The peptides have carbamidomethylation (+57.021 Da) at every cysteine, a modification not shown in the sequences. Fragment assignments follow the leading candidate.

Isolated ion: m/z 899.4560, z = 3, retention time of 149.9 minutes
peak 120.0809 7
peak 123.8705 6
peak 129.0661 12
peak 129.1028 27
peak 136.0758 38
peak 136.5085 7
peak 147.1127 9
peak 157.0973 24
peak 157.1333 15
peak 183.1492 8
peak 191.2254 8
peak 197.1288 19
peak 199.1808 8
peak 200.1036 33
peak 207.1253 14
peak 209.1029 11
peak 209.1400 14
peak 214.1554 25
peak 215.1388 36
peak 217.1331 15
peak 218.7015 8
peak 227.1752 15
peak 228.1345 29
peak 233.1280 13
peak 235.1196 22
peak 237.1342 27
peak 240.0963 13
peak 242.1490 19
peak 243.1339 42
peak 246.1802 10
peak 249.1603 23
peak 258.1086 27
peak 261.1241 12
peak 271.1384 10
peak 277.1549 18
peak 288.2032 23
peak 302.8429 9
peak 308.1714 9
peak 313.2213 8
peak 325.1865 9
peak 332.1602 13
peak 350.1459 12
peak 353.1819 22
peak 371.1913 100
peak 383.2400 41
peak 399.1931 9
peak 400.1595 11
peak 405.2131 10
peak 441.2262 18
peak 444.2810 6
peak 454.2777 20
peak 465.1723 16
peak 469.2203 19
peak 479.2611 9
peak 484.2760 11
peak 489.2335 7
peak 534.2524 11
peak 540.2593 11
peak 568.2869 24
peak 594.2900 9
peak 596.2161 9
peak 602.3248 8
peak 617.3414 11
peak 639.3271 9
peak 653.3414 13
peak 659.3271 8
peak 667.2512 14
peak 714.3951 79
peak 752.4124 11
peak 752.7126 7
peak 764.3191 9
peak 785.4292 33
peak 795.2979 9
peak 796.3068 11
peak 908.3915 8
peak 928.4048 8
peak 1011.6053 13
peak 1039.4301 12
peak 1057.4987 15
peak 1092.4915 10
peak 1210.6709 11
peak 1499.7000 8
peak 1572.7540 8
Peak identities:
* 147.11 = y1 +K
* 246.18 = y2 +V
* 383.24 = y3 +H
* 454.28 = y4 +A
* 617.34 = y5 +Y
* 714.40 = y6 +P
* 785.43 = y7 +A
* 1011.61 = y9 +IL
* 243.13 = b2 +IE
* 371.19 = b3 +Q
* 484.28 = b4 +L
* 129.10 = y1-H2O
* 353.18 = b3-H2O
* 215.14 = a2
* 308.17 = int(AHV)
* 332.16 = int(APY)
* 350.15 = int(PHD)
* 405.21 = int(QLY)
* 465.17 = int(PHDD)
* 469.22 = int(PYAH)
* 534.25 = int(EQLY)
* 568.29 = int(PYAHV)
* 596.22 = int(PHDDM)
* 667.25 = int(PHDDMA)
* 120.08 = immonium F
* 136.08 = immonium Y
Candidate: IEQLYPFPHDDMAQILAPYAHVK
Assignment confidence: confident, 99%
Modified residues: none | Theoretical neutral mass: 2695.3468 Da | Bonds covered: 11 of 22 | Source protein: 2-oxoglutarate dehydrogenase E1 component (sucA, B4ESQ9) | Position in protein: 846-868 | Organism: Proteus mirabilis | Precursor neutral mass: 2695.346 Da | Order taken from the database: I1-E2, Y5-Q14

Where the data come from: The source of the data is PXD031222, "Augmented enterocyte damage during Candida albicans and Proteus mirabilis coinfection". The study covers Candida albicans and Proteus mirabilis HI4320. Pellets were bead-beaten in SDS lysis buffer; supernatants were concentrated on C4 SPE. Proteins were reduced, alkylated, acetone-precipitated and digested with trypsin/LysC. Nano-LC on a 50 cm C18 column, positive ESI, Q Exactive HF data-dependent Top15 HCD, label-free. Sample details: strain: HI4320; medium: KBM cell culture medium; treatment: none (unconditioned medium); time: 5 h. Proteins were proteolysed with trypsin. The mass spectrometer used for acquisition was Q Exactive HF.